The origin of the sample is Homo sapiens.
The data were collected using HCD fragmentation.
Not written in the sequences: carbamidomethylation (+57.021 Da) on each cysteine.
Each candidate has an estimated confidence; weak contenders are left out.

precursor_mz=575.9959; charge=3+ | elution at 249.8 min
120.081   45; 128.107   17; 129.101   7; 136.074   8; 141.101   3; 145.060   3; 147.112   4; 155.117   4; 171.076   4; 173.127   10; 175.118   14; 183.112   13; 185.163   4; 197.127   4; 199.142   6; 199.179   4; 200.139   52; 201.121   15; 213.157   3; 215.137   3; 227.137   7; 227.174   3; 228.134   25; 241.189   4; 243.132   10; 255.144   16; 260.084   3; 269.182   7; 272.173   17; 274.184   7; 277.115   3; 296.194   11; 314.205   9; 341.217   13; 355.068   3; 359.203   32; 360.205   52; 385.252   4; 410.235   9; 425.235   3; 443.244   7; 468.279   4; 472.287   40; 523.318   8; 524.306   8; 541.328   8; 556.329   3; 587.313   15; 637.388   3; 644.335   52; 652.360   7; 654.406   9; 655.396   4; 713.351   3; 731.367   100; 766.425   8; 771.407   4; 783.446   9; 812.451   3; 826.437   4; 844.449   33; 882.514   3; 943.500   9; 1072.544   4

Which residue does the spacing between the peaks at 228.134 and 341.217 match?
A residue mass of 113.084, that of leucine or isoleucine (L/I), matches the observed gap of 113.083.

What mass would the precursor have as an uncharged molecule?
Take the m/z, subtract 1.00728, multiply what remains by 3, and you get 1724.966 Da.

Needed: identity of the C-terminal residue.
Arginine, R.

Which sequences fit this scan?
{"NLISLLEVLSGDSLPR": "confident"}

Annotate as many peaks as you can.
ion	m/z
internal SG	145.06
internal IS-CO	173.13
y1	175.12
internal IS-H2O	183.11
internal VL-CO	185.16
internal LI-CO	199.18
a2	200.14
internal IS	201.12
internal VL	213.16
internal LE-CO	215.14
internal LI	227.17
b2	228.13
internal LE	243.13
y2-NH3	255.14
y2	272.17
internal LIS-H2O	296.19
internal LIS	314.21
b3	341.22
y3	385.25
b4-H2O	410.24
y4	472.29
b5-H2O	523.32
b5-NH3	524.31
b5	541.33
y5	587.31
b6-NH3	637.39
y6	644.34
y7-H2O	713.35
y7	731.37
b7-NH3	766.43
y8-H2O	826.44
y8	844.45

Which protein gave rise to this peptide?
Plectin (PLEC, Q15149), residues 212 to 227.

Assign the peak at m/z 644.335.
Peak at m/z 644.335, assigned y6: the last 6 residues (GDSLPR), charge 1+.

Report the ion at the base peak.
The peak at m/z 731.367 is assigned to y7, which represents the last 7 residues (SGDSLPR), charge 1+.

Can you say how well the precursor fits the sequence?
The theoretical value, m/z 575.9964, yields a relative error of -0.8 ppm.